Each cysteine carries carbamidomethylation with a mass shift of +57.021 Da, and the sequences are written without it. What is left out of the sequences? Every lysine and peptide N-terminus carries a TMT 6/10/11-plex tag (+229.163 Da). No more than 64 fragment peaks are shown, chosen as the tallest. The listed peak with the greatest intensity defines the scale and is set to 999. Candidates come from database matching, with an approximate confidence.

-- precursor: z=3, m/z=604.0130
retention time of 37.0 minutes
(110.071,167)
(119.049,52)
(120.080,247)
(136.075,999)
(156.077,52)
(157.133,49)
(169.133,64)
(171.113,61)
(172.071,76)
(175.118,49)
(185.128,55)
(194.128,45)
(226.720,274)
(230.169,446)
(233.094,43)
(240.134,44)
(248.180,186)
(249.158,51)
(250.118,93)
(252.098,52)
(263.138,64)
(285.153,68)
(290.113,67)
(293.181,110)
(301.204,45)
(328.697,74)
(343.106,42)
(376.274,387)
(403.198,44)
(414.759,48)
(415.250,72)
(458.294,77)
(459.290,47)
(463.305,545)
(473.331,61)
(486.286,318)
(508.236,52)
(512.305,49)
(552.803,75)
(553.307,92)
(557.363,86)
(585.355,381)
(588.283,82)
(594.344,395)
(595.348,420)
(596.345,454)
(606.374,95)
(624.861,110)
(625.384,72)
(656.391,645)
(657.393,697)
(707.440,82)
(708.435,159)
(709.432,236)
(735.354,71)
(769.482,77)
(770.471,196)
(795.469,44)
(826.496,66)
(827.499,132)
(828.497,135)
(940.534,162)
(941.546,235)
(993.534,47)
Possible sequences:
1. ANAVALGNYLMSK [confident, 99%]
Modifications: only the fixed ones; Mass error: -2.9 ppm; Explained intensity: 49%; Bonds covered: 12 of 12; Order taken from the database: none
Annotated peaks: Y immonium 136.08 | AL-CO internal 157.13 | AV internal 171.11 | GN internal 172.07 | AL internal 185.13 | whole tag 230.17 | NAV internal 285.15 | b1+ 301.20 | y1+ 376.27 | b2+ 415.25 | a3+ 458.29 | a3+ isotope 459.29 | y2+ 463.31 | b3+ 486.29 | a4+ 557.36 | b4+ 585.36 | y3+ 594.34 | b5+ 656.39 | y4+ 707.44 | b6+ 769.48 | b7+ 826.50 | b8+ 940.53

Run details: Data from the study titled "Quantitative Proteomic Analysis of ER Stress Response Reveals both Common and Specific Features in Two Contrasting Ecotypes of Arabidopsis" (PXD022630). Species: Arabidopsis thaliana. Sample details: material: whole seedlings. Digestion: trypsin. Spectra were recorded on Q Exactive using HCD fragmentation.